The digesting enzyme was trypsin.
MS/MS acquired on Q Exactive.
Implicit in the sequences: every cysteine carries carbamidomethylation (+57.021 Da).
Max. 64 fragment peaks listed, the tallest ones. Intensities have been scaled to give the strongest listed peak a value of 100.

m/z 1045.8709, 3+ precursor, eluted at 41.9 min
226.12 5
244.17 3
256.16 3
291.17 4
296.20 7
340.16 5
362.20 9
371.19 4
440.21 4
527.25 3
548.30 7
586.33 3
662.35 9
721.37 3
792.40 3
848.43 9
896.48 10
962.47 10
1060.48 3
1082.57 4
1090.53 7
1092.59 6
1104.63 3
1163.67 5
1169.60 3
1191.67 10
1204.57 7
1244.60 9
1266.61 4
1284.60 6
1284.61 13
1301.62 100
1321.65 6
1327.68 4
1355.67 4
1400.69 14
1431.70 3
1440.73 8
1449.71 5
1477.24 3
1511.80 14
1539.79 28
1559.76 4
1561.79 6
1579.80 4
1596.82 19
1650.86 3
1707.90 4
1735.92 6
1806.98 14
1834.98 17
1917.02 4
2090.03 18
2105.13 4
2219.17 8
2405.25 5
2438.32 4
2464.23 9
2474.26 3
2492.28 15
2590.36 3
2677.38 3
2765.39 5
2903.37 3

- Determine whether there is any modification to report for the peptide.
  No, nothing to report.

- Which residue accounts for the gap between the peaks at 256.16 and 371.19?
  They sit 115.03 apart, and that matches aspartate (D) (residue mass 115.03).

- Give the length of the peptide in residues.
  The peptide is 30 residues long.

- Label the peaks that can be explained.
  1301.62 = y12; 1539.79 = b15; 1596.82 = y15; 1834.98 = b18; 2492.28 = y23; 1400.69 = y13; 1806.98 = a18; 1511.80 = a15; 962.47 = y9; 662.35 = y7; 362.20 = y4; 1244.60 = b12; 848.43 = y8; 1440.73 = b14; 2219.17 = y21; 296.20 = internal-PVV; 1204.57 = y11; 548.30 = y6; 1090.53 = y10; 1735.92 = b17; 1284.60 = y12-NH3; 2405.25 = y22; 340.16 = internal-PNQ; 291.17 = y3; 440.21 = b5-H2O; 2105.13 = y20; 371.19 = b4; 527.25 = b6-H2O; 2474.26 = b23; 256.16 = b3

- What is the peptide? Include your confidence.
  1. ALADSSVSWNGRPVVPVVPNQNWNSVAGSK, probability 0.99

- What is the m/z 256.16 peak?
  The peak at m/z 256.16 is the ion b3, which here means the first 3 residues (ALA), charge 1+.

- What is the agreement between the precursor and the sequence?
  The m/z calculates to 1045.8705, so the error is +0.4 ppm.